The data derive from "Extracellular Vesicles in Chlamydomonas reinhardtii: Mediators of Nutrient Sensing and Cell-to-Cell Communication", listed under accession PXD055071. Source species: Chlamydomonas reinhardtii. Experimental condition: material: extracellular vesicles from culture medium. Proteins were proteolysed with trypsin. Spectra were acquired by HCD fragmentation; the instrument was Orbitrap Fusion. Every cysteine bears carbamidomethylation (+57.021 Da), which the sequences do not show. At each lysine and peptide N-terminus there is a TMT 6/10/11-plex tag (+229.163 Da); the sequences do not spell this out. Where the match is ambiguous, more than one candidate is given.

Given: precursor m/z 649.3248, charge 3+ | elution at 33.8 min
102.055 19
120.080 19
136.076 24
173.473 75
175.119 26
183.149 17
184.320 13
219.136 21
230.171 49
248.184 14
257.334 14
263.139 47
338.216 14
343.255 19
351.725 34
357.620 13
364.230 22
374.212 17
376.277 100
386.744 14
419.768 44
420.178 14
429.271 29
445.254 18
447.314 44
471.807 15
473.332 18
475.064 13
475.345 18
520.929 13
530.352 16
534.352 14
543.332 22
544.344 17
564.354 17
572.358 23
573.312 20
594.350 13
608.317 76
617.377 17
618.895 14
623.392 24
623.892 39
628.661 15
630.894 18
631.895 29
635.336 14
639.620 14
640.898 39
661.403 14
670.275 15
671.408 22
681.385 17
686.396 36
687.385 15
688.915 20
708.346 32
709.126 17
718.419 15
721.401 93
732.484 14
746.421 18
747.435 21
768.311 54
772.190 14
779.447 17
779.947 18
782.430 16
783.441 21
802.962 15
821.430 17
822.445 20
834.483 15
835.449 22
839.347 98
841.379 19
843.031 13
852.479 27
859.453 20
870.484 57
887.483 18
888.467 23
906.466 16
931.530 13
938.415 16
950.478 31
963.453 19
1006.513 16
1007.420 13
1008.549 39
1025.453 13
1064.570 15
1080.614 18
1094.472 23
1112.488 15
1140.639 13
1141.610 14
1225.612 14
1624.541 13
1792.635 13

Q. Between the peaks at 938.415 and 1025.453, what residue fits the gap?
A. For a gap of 87.038, the match is serine (S), with residue mass 87.032.

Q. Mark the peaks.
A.
* 175.119 = y1 +R
* 374.212 = y3 +AQ
* 445.254 = y4 +A
* 608.317 = y5 +Y
* 721.401 = y6 +I
* 834.483 = y7 +I
* 1008.549 = y9 +SS
* 768.311 = b4
* 839.347 = b5 +A
* 938.415 = b6 +V
* 1025.453 = b7 +S
* 1112.488 = b8 +S
* 1094.472 = b8-18
* 102.055 = immonium E
* 136.076 = immonium Y
* 230.171 = whole tag

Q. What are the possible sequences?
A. DM(+15.99)M(+15.99)EAVSSIIYAAQR 0.99

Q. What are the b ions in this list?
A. b4, b5, b6, b7 and b8.

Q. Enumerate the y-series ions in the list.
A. y1, y3, y4, y5, y6, y7 and y9.